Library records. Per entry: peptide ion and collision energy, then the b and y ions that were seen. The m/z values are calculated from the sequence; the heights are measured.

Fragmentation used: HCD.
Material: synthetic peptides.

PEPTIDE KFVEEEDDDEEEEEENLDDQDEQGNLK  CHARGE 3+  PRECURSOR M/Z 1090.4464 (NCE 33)
• 147.113;27 = y1
• 260.197;19 = y2
• 431.261;54 = y4
• 559.320;15 = y5
• 633.324;12 = b5
• 688.362;13 = y6
• 762.367;10 = b6
• 803.389;25 = y7
• 931.448;18 = y8
• 992.421;16 = b8
• 1046.475;33 = y9
• 1081.946;100 = y18^2+
• 1107.448;19 = b9
• 1161.502;66 = y10
• 1236.490;23 = b10
• 1274.586;16 = y11
• 1365.533;13 = b11
• 1388.629;17 = y12
• 1494.575;16 = b12

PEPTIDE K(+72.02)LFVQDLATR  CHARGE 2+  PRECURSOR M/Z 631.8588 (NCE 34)
• 175.119;6 = y1
• 276.167;3 = y2
• 314.207;20 = b2
• 347.204;5 = y3
• 401.725;1 = y7^2+
• 460.288;16 = y4
• 461.276;21 = b3
• 475.259;1 = y8^2+
• 560.344;1 = b4
• 575.315;11 = y5
• 703.373;28 = y6
• 802.442;34 = y7
• 803.430;11 = b6
• 949.510;100 = y8
• 1062.594;19 = y9

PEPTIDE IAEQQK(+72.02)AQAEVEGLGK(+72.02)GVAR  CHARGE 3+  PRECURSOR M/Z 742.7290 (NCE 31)
• 175.119;47 = y1
• 185.128;12 = b2
• 246.156;39 = y2
• 314.171;8 = b3
• 330.195;4 = y6^2+
• 345.224;8 = y3
• 385.706;33 = b6^2+
• 386.737;3 = y7^2+
• 402.246;64 = y4
• 421.224;41 = b7^2+
• 442.230;10 = b4
• 479.769;14 = y9^2+
• 485.254;22 = b8^2+
• 520.772;27 = b9^2+
• 529.304;7 = y10^2+
• 570.288;9 = b5
• 585.293;10 = b10^2+
• 602.362;17 = y5
• 634.828;2 = b11^2+
• 659.383;100 = y6
• 693.373;2 = y13^2+
• 699.349;13 = b12^2+
• 770.404;13 = b6
• 772.468;15 = y7
• 784.402;5 = b14^2+
• 829.489;88 = y8
• 841.441;17 = b7
• 958.532;88 = y9
• 969.500;16 = b8
• 1040.537;21 = b9
• 1057.600;43 = y10
• 1169.580;26 = b10
• 1186.643;10 = y11
• 1257.680;14 = y12
• 1268.648;1 = b11
• 1385.738;1 = y13
• 1454.712;2 = b13

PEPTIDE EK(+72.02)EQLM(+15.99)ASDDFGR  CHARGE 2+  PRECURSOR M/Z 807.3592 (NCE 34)
• 175.119;46 = y1
• 232.140;23 = y2
• 330.166;65 = b2
• 379.209;83 = y3
• 459.209;19 = b3
• 494.236;43 = y4
• 514.229;5 = y9^2+
• 587.267;5 = b4
• 609.263;21 = y5
• 696.295;70 = y6
• 742.838;9 = y12^2+
• 767.332;100 = y7
• 914.367;58 = y8
• 1027.451;41 = y9
• 1155.510;19 = y10
• 1284.552;30 = y11

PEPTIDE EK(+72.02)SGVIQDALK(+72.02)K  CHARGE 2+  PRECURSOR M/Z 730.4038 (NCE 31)
• 147.113;43 = y1
• 330.166;41 = b2
• 347.229;40 = y2
• 417.198;32 = b3
• 460.313;15 = y3
• 531.350;14 = y4
• 573.288;8 = b5
• 646.377;46 = y5
• 657.351;5 = b11^2+
• 665.882;6 = y11^2+
• 686.372;1 = b6
• 774.436;47 = y6
• 887.520;86 = y7
• 986.588;15 = y8
• 1043.609;26 = y9
• 1130.642;100 = y10

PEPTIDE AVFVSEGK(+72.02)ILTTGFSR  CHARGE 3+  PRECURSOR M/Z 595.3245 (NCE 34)
• 171.113;30 = b2
• 175.119;16 = y1
• 262.151;5 = y2
• 318.181;33 = b3
• 409.219;7 = y3
• 417.250;8 = b4
• 466.241;45 = y4
• 502.277;1 = b9^2+
• 504.282;5 = b5
• 567.289;54 = y5
• 633.324;6 = b6
• 668.336;100 = y6
• 690.346;2 = b7
• 781.420;79 = y7
• 890.462;11 = b8
• 894.504;39 = y8
• 1003.546;3 = b9
• 1094.620;3 = y9
• 1151.642;13 = y10
• 1280.684;3 = y11
• 1367.717;10 = y12

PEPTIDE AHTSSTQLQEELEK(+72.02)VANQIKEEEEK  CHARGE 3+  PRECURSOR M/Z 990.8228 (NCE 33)
• 147.113;97 = y1
• 203.103;12 = y3^2+
• 209.103;100 = b2
• 310.151;41 = b3
• 713.321;22 = b7
• 791.378;43 = y6
• 826.405;24 = b8
• 1146.564;26 = y9
• 1212.549;18 = b11
• 1217.601;57 = y10
• 1316.669;42 = y11
• 1381.682;18 = y23^2+
• 1454.676;25 = b13

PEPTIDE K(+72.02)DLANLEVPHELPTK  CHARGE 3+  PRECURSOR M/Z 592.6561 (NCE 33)
• 147.113;13 = y1
• 248.160;5 = y2
• 316.150;44 = b2
• 345.213;26 = y3
• 362.703;14 = y6^2+
• 364.203;2 = b6^2+
• 411.229;37 = y7^2+
• 429.234;23 = b3
• 458.297;14 = y4
• 460.764;3 = y8^2+
• 500.271;6 = b4
• 525.285;2 = y9^2+
• 581.827;3 = y10^2+
• 587.340;12 = y5
• 614.314;17 = b5
• 638.848;2 = y11^2+
• 674.367;5 = y12^2+
• 716.378;1 = b12^2+
• 724.399;16 = y6
• 727.398;14 = b6
• 730.909;2 = y13^2+
• 788.422;2 = y14^2+
• 821.452;100 = y7
• 856.441;7 = b7
• 920.520;21 = y8
• 955.509;2 = b8
• 1049.563;18 = y9
• 1162.647;6 = y10
• 1276.690;4 = y11
• 1347.727;2 = y12

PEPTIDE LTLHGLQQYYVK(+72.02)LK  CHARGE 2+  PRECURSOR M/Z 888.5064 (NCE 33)
• 147.113;46 = y1
• 215.139;21 = b2
• 260.197;57 = y2
• 446.256;10 = b8^2+
• 460.313;96 = y3
• 465.282;28 = b4
• 522.303;33 = b5
• 527.788;19 = b9^2+
• 559.381;36 = y4
• 609.319;3 = b10^2+
• 635.388;32 = b6
• 722.445;32 = y5
• 724.898;81 = y11^2+
• 763.446;28 = b7
• 781.440;6 = y12^2+
• 831.964;6 = y13^2+
• 885.508;27 = y6
• 891.505;37 = b8
• 1013.567;20 = y7
• 1054.568;56 = b9
• 1141.625;25 = y8
• 1217.631;54 = b10
• 1254.709;16 = y9
• 1311.731;100 = y10
• 1316.700;63 = b11
• 1448.790;27 = y11
• 1516.816;16 = b12

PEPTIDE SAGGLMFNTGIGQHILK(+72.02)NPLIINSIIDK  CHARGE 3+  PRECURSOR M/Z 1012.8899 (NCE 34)
• 147.113;68 = y1
• 159.076;54 = b2
• 216.098;28 = b3
• 262.140;71 = y2
• 273.119;100 = b4
• 375.224;94 = y3
• 386.203;70 = b5
• 689.383;72 = y6
• 802.467;76 = y7
• 915.551;38 = y8
• 1125.688;76 = y10
• 1239.731;49 = y11
• 1439.847;27 = y12

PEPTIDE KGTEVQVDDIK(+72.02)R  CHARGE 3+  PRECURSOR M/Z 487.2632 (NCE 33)
• 175.119;45 = y1
• 186.124;3 = b2
• 244.663;2 = y3^2+
• 258.145;12 = b5^2+
• 375.235;22 = y2
• 409.224;2 = y6^2+
• 416.214;19 = b4
• 488.319;100 = y3
• 515.282;32 = b5
• 603.346;36 = y4
• 643.335;22 = b11^2+
• 643.341;22 = b6
• 718.373;52 = y5
• 742.409;2 = b7
• 817.441;28 = y6
• 857.436;4 = b8
• 972.463;2 = b9

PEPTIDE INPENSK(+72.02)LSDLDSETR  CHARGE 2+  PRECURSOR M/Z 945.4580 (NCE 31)
• 175.119;57 = y1
• 228.134;26 = b2
• 276.167;51 = y2
• 325.187;96 = b3
• 405.209;10 = y3
• 454.230;15 = b4
• 492.241;10 = y4
• 568.273;5 = b5
• 607.268;11 = y5
• 618.309;2 = y10^2+
• 642.328;2 = b11^2+
• 655.305;13 = b6
• 720.352;15 = y6
• 831.894;100 = y14^2+
• 835.379;5 = y7
• 922.411;38 = y8
• 1035.495;47 = y9
• 1055.537;2 = b9
• 1235.611;12 = y10
• 1322.643;2 = y11
• 1436.686;12 = y12
• 1662.782;16 = y14

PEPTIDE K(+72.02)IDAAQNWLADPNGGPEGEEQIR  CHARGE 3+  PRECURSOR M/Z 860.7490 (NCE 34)
• 175.119;83 = y1
• 288.203;8 = y2
• 314.207;45 = b2
• 416.262;16 = y3
• 429.234;16 = b3
• 479.235;29 = y8^2+
• 545.304;20 = y4
• 571.309;17 = b5
• 641.805;34 = y12^2+
• 731.368;56 = y6
• 813.410;27 = b7
• 860.411;13 = y7
• 860.918;35 = b16^2+
• 957.464;68 = y8
• 999.489;16 = b8
• 1014.485;38 = y9
• 1071.506;56 = y10
• 1185.549;16 = y11
• 1282.602;100 = y12
• 1468.666;16 = y14